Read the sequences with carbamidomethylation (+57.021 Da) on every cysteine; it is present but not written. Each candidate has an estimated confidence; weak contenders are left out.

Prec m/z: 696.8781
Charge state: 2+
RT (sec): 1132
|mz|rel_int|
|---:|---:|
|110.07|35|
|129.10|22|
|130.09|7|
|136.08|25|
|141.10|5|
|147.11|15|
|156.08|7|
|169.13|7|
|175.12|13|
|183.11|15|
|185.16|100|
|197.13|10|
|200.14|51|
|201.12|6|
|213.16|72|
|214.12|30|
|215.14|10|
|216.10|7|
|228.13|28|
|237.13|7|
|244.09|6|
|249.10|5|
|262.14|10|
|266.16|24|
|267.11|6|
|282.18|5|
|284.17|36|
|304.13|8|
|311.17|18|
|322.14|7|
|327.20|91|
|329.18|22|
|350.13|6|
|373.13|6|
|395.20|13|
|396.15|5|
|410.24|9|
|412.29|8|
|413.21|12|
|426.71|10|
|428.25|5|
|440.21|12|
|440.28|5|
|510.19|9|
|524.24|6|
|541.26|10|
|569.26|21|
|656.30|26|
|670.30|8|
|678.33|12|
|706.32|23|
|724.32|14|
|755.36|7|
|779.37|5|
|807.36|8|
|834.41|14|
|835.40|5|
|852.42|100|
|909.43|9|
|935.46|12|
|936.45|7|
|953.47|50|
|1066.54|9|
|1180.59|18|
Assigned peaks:
y1 +K: 147.11
y2 +H: 284.17
y3 +E: 413.21
y5 +NE: 656.30
y6 +V: 755.36
y7 +P: 852.42
y7^2: 426.71
y8 +T: 953.47
y9 +I: 1066.54
y10 +N: 1180.59
b2 +IV: 213.16
b3 +N: 327.20
y1-H2O: 129.10
y1-NH3: 130.09
y2-H2O: 266.16
y3-H2O: 395.20
y4-H2O: 524.24
y7-H2O: 834.41
y7-NH3: 835.40
y8-H2O: 935.46
y8-NH3: 936.45
a2: 185.16
int. PV-CO: 169.13
int. PV: 197.13
int. NI-CO: 200.14
int. VN: 214.12
int. IT: 215.14
int. NE-CO: 216.10
int. NI: 228.13
int. NE: 244.09
int. EH-H2O: 249.10
int. EH: 267.11
int. PVN: 311.17
int. NIT: 329.18
int. NEE: 373.13
int. EEH: 396.15
int. VNIT: 428.25
int. PVNE: 440.21
int. NEEH: 510.19
int. PVNEE: 569.26
int. PVNEEH: 706.32
imm H: 110.07
Putative peptide: IVNITPVNEEHK [very strong, 99%]
PTMs: none | Error: +0.6 ppm | Share of listed intensity explained: 83% | Cleavages seen: 9 of 11 | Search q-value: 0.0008 | Protein match: Membrane associated histidine-rich protein 2 (PF3D7_1353200, Q8IDG8) | Measured neutral mass: 1391.742 Da

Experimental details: Species of origin: Plasmodium falciparum 3D7. The sample: treatment: Myc-Trap immunoprecipitation; extract: anti-Myc immunoprecipitate eluate. The digest was prepared with trypsin. The peptide ions were fragmented by HCD; the mass spectrometer was Q Exactive HF.